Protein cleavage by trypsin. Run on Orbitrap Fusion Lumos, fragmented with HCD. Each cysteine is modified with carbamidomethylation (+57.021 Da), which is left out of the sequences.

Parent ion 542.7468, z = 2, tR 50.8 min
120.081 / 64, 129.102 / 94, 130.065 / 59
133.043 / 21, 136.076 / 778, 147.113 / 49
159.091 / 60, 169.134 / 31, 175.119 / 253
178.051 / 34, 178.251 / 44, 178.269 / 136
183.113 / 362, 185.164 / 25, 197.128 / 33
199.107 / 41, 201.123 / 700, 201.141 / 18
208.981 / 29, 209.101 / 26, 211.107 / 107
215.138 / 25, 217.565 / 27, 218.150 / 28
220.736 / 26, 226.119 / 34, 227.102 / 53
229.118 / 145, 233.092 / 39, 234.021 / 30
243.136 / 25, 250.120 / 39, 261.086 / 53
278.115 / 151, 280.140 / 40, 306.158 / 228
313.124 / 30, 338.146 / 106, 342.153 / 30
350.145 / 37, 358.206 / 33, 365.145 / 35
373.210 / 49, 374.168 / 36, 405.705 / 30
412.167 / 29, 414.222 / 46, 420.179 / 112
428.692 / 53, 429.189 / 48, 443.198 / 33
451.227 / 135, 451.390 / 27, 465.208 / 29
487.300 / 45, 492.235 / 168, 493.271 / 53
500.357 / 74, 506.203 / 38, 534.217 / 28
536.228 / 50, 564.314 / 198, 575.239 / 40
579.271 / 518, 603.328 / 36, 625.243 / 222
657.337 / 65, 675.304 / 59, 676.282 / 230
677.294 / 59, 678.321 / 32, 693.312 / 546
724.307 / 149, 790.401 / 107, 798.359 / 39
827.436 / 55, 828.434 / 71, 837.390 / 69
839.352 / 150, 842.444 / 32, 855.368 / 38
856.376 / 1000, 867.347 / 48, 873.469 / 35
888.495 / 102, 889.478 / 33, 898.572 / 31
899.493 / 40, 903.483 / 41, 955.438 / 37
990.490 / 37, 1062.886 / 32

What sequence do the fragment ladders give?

Since the precursor at m/z 542.7468 has charge 2+, its neutral mass is 1083.479 Da.

Starting from water plus a proton (19.018), the y series reads from the C-terminus:
y1 175.119: +156.101 = R
y2 306.158: +131.039 = M
y3 492.235: +186.077 = W
y4 579.271: +87.036 = S
y5 693.312: +114.041 = N
y6 856.376: +163.064 = Y
y7 955.438: +99.062 = V
How far from the last y ion to MH+? 129.05 = E

Matched peptide: EVYNSWMR. Calculated mass: 1083.481 Da.

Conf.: high, 99%
Ion assignments: 856.376 y6, 136.076 Y immonium, 201.123 a2, 693.312 y5, 579.271 y4, 175.119 y1, 676.282 y5-17, 306.158 y2, 492.235 y3, 278.115 internal YN, 839.352 y6-17, 229.118 b2, 420.179 y6-17^2, 211.107 b2-18, 159.091 W immonium, 675.304 y5-18, 428.692 y6^2, 575.239 b5-18, 250.120 internal YN-28, 955.438 y7, 374.168 b3-18, 365.145 internal YNS